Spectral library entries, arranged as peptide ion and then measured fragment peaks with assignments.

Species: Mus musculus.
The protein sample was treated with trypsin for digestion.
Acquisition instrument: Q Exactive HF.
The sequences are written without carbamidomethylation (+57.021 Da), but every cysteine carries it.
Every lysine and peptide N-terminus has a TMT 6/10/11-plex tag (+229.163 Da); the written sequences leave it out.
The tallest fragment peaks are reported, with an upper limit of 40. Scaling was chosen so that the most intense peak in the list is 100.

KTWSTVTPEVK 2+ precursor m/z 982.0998
173.15	6.1;
175.16	4.9;
176.16	6.6;
186.15	5.5;
188.16	5.9;
230.17	100.0 = intact tag;
376.28	49.6 = y1;
475.35	30.5 = y2;
531.82	6.7 = b5 2+;
559.43	14.5 = a1;
581.36	4.3 = b6 2+;
587.43	41.1 = b1;
631.88	4.4 = b7 2+;
632.38	5.9 = b7 2+ isotope;
660.48	7.7 = a2;
688.48	14.3 = b2;
701.44	54.3 = y4;
758.46	4.1;
802.49	13.0 = y5;
846.56	11.3 = a3;
874.56	10.6 = b3;
901.55	4.3 = y6;
960.59	6.3;
961.59	13.2 = b4;
973.59	4.2 = precursor-NH3 2+;
1002.60	4.2 = y7;
1018.61	7.0;
1034.64	9.2 = a5;
1044.63	8.4 = b5-H2O;
1062.64	17.0 = b5;
1089.63	4.5 = y8;
1090.63	4.8 = y8 isotope;
1133.71	8.3 = a6;
1143.69	4.5 = b6-H2O;
1161.71	16.5 = b6;
1218.74	7.3;
1262.75	16.3 = b7;
1488.84	5.5 = b9;
1489.84	6.4 = b9 isotope;
1806.07	9.0
Assignment confidence: almost certain, 99%

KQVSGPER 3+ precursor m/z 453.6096
100.11	26.1;
112.09	12.7 = imm(R-NH3);
115.09	8.5;
116.07	16.3;
158.09	16.3 = y1-NH3;
173.15	7.8;
175.12	83.9 = y1;
199.11	6.8;
209.17	20.3;
227.10	10.3;
227.18	100.0;
230.17	54.5 = intact tag;
247.20	7.4;
272.17	8.8;
280.22	19.4;
294.22	14.6 = b1 2+;
344.25	21.5;
358.25	20.2 = b2 2+;
384.19	10.3 = y3-NH3;
393.78	22.7;
407.78	12.5 = b3 2+;
429.30	7.9;
437.30	7.4;
441.21	8.1 = y4-NH3;
451.30	24.1 = b4 2+;
458.24	10.9 = y4;
465.81	14.0;
479.81	65.0 = b5 2+;
545.27	22.2 = y5;
565.33	9.9;
578.86	10.3;
592.34	6.6;
600.85	22.8;
601.35	48.9;
644.34	9.4 = y6;
772.40	14.3 = y7;
1042.57	14.4;
1044.56	26.1;
1048.59	17.6;
1050.58	14.6
Assignment confidence: highly likely, 90%

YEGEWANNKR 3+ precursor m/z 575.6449
102.06	7.5 = imm(E);
112.09	7.3 = imm(R-NH3);
136.08	39.1 = imm(Y);
158.09	6.9 = y1-NH3;
159.09	67.6 = imm(W);
173.15	7.9;
175.12	34.6 = y1;
176.16	7.9;
188.16	9.9;
210.12	5.6;
230.17	100.0 = intact tag;
273.17	6.5;
365.24	11.4 = a1;
376.28	4.1;
393.23	17.2 = b1;
509.29	14.6 = y6 2+;
522.28	18.9 = b2;
579.30	21.6 = b3;
602.33	10.2 = y8 2+;
629.39	9.5 = y3-NH3;
666.85	7.4 = y9 2+;
680.35	28.6 = a4;
708.34	61.7 = b4;
743.44	12.0 = y4-NH3;
748.88	6.8;
776.89	6.0;
777.39	11.2;
783.90	8.0;
784.40	14.8;
784.90	19.2;
785.90	20.1;
814.47	10.3 = y5-NH3;
866.43	8.4 = a5;
894.42	11.3 = b5;
965.45	6.8 = b6;
1079.51	5.3 = b7;
1408.66	7.6;
1410.67	11.9;
1414.67	9.2;
1416.69	11.4
Assignment confidence: almost certain, 99%

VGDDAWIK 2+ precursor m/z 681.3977
159.09	10.1 = imm(W);
173.15	5.5;
175.16	1.7;
176.16	4.3;
186.15	6.9;
188.16	8.1;
221.16	1.4;
229.17	1.7;
230.17	100.0 = intact tag;
258.12	1.4 = int. AW;
288.08	1.6 = int. GDD;
301.24	23.1 = a1;
302.56	2.1;
329.24	13.7 = b1;
359.12	5.4 = int. GDDA;
373.15	1.8 = int. DAW;
376.28	41.8 = y1;
386.26	6.6 = b2;
403.29	1.7;
429.30	1.7;
489.36	23.9 = y2;
501.29	28.5 = b3;
517.21	3.2;
544.33	5.3;
545.20	4.8;
616.32	65.3 = b4;
659.36	4.4 = a5;
675.44	10.2 = y3;
687.35	26.8 = b5;
746.48	17.7 = y4;
845.44	19.7 = a6;
861.50	8.1 = y5;
873.43	21.3 = b6;
958.52	1.8 = y6-H2O;
986.52	6.3 = b7;
1004.52	1.7;
1033.55	8.5 = y7;
1132.62	3.4;
1203.66	4.8;
1204.66	10.6
Assignment confidence: almost certain, 99%

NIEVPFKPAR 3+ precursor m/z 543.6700
102.06	6.4 = imm(E);
120.08	16.3 = imm(F);
141.10	6.8 = int. PA-CO;
157.06	7.1;
158.09	6.1 = y1-NH3;
167.09	8.4;
169.10	6.1 = int. PA;
175.12	31.9 = y1;
186.09	6.5;
230.17	100.0 = intact tag;
243.13	6.1 = int. IE;
312.19	7.0;
316.22	6.3 = a1;
326.18	11.2 = y3-NH3;
343.21	14.4 = y3;
344.21	35.5 = b1;
376.28	6.6;
386.26	8.3;
429.30	11.2 = a2;
441.27	11.1;
457.30	26.3 = b2;
472.80	14.7 = y6 2+;
522.33	10.6 = y7 2+;
554.35	12.0;
556.38	7.2;
558.35	8.6 = a3;
586.34	60.2 = b3;
602.39	16.0 = int. PFK;
643.90	6.3 = b7 2+;
657.41	5.9 = a4;
685.41	22.3 = b4;
736.44	7.6;
737.94	6.1;
769.44	8.9;
840.48	6.1;
927.57	8.5 = y6-NH3;
944.59	36.3 = y6;
1172.70	6.1 = y8;
1314.73	7.2;
1318.75	5.9
Assignment confidence: almost certain, 99%

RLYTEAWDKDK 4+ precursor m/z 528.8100
102.06	35.4 = imm(E);
110.07	16.9;
136.08	23.3 = imm(Y);
141.07	11.3;
159.09	34.6 = imm(W);
175.12	8.0;
176.16	8.7;
193.64	10.1 = b1 2+;
230.17	100.0 = intact tag;
249.63	8.5;
273.21	9.0;
315.26	14.4;
343.26	30.0;
368.24	7.9;
369.25	14.0;
376.28	57.9 = y1;
424.78	15.8 = y3 2+;
432.76	16.0;
446.76	13.6 = b5 2+;
471.31	41.5;
482.33	18.0 = b2-NH3;
491.30	22.1 = y2;
572.36	12.6;
575.34	8.1 = y5 2+;
600.36	68.8;
632.83	11.6 = b8 2+;
645.40	13.4 = b3-NH3;
671.39	32.8;
728.42	38.4;
746.44	9.4 = b4-NH3;
785.43	8.9;
801.47	14.9;
811.45	41.0 = b9 2+;
829.46	29.1;
875.49	9.5 = b5-NH3;
892.51	13.2 = b5;
930.51	16.2;
940.49	7.6;
958.51	22.9;
963.55	7.6 = b6
Assignment confidence: almost certain, 99%